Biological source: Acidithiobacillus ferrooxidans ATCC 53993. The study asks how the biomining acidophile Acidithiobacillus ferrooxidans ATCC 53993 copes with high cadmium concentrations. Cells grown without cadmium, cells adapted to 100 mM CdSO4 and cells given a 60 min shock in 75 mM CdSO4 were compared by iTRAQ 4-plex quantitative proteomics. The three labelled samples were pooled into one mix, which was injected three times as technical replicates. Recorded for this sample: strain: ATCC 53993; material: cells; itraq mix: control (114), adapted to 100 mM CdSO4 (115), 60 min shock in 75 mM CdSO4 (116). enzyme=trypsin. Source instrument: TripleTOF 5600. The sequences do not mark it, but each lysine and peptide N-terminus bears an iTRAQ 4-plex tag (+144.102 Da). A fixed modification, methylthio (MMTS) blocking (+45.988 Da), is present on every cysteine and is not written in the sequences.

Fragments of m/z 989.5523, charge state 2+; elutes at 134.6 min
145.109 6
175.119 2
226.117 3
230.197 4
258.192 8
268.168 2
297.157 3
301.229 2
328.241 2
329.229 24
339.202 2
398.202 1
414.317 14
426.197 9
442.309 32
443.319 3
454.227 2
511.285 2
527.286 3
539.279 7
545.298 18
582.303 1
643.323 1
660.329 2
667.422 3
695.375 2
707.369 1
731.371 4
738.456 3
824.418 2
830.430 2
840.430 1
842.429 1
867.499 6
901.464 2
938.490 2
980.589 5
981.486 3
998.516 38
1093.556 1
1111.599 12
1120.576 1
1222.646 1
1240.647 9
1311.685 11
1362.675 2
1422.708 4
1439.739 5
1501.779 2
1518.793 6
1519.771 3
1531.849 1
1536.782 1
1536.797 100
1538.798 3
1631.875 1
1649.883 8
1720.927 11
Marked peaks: 145.109 is whole tag; 175.119 is y1; 226.117 is internal PQ; 230.197 is a1; 258.192 is b1; 301.229 is a2; 329.229 is b2; 339.202 is internal LPQ; 414.317 is a3; 426.197 is internal PQAE; 442.309 is b3; 454.227 is internal PAVAD; 527.286 is y4-H2O; 539.279 is internal PQAEI; 545.298 is y4; 660.329 is y5; 667.422 is b5; 731.371 is y6; 738.456 is b6; 830.430 is y7; 867.499 is b7; 901.464 is y8; 980.589 is b8; 981.486 is y9-NH3; 998.516 is y9; 1111.599 is y10; 1222.646 is y11-H2O; 1240.647 is y11; 1311.685 is y12; 1422.708 is y13-NH3; 1439.739 is y13; 1518.793 is y14-H2O; 1519.771 is y14-NH3; 1536.797 is y14; 1631.875 is y15-H2O; 1649.883 is y15; 1720.927 is y16
Candidate: IALPQAEIPAVADQLER, 0.99
PTMs: only the fixed ones
Calculated mass: 1977.1017 Da
Intensity explained: 92%
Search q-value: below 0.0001
Species: Acidithiobacillus ferrooxidans
Neutral mass: 1977.090 Da